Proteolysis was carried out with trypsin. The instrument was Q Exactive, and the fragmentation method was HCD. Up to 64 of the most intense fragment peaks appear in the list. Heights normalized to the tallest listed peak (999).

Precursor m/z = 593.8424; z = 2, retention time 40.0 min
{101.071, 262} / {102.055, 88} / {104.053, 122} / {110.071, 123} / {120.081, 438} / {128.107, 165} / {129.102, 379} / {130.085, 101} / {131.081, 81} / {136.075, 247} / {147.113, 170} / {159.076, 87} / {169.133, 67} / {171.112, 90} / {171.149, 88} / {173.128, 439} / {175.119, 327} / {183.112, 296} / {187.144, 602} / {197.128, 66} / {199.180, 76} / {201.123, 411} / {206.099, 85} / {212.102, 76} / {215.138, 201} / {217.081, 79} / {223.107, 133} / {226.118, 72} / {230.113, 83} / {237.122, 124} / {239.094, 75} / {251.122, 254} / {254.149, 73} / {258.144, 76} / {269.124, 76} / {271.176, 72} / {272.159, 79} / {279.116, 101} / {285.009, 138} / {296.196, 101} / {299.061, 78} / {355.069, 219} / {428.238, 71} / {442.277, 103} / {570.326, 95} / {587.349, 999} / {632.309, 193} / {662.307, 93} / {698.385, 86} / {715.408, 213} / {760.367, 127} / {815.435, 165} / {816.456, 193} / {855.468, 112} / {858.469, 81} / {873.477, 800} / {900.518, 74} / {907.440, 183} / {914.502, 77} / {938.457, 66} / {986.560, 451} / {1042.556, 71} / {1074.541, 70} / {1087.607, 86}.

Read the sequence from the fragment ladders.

Neutral precursor mass: 1185.670 Da, from m/z 593.8424 at charge 2+.

y series, read from the C-terminus, beginning at water plus a proton (19.018):
y1 175.119: +156.101 = R
y? 587.349: +412.230 = a gap that this step does not resolve
y? 715.408: +128.059 = Q
y? 816.456: +101.048 = T
y? 873.477: +57.021 = G
y? 986.560: +113.083 = L/I
y? 1087.607: +101.047 = T
What is left from the last y ion to MH+: 99.07 = V

Partial sequence: VTLGTQ<412.230>R. L = Leu or Ile.

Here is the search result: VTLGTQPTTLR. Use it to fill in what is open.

412.230 = PTTL (calculated 412.232)
Total: 1185.672 Da calculated, 1185.670 Da from the precursor.

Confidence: 0.99
Peak identities: 587.35 (y5), 873.48 (y8), 187.14 (int TL-28), 986.56 (y9), 173.13 (a2), 201.12 (b2), 175.12 (y1), 183.11 (b2-18), 101.07 (Imm-Q), 715.41 (y6), 215.14 (int TL), 816.46 (y7), 855.47 (y8-18), 296.20 (b3-18), 570.33 (y5-17), 171.11 (int LG), 159.08 (int GT), 698.39 (y6-17), 1087.61 (y10), 230.11 (int TQ), 131.08 (int GT-28), 272.16 (int TLG), 212.10 (int TQ-18), 254.15 (int TLG-18), 271.18 (y2-17), 226.12 (int QP), 428.24 (y8-18^2), 197.13 (int TL-18)